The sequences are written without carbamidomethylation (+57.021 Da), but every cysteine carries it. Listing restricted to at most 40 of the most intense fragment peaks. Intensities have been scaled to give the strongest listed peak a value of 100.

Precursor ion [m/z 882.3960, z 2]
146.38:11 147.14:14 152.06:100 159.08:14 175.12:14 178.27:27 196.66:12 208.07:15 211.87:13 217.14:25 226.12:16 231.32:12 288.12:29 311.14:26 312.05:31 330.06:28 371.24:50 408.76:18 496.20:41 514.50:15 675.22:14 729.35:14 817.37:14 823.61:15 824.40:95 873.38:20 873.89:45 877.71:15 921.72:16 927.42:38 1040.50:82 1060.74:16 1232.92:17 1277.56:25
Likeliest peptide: no peptide assigned
Observed mass: 1762.777 Da

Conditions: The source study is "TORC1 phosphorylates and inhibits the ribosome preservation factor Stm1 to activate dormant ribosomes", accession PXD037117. The study's record names Saccharomyces cerevisiae and Homo sapiens. The sample: extract: phosphopeptides (Fe(III)-IMAC enrichment). The data come from Orbitrap Fusion Lumos.